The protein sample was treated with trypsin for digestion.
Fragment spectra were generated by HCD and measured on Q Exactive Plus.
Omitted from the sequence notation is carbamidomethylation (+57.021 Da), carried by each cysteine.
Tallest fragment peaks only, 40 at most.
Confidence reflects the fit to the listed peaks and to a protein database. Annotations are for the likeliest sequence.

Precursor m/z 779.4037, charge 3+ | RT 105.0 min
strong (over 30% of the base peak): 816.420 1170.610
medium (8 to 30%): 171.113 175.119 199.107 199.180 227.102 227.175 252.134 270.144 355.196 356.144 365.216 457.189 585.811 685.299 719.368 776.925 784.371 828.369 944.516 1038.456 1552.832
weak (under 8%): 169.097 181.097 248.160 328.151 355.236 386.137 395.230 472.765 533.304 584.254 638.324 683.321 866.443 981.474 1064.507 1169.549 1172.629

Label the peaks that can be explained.
y1 = 175.119; y5 = 533.304; y7 = 719.368; y8 = 816.420; y9 = 944.516; y9++ = 472.765; y11 = 1170.610; y11++ = 585.811; y15 = 1552.832; y15++ = 776.925; b2 = 199.107; b3 = 328.151; b4 = 457.189; b6 = 685.299; b7 = 784.371; b2-H2O = 181.097; a2 = 171.113; internal PA = 169.097; internal PE = 227.102; internal PAT-H2O = 252.134; internal PAT = 270.144; internal PEK = 355.196; internal PEE = 356.144; internal PEEID = 584.254; internal PEEIDV = 683.321

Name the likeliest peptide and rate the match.
TPEEIDVPATIPEKPGELSASR
Assignment confidence: almost certain

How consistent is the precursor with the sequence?
The calculated m/z comes out at 779.4042, for an error of -0.6 ppm.

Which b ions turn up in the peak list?
b2, b3, b4, b6 and b7.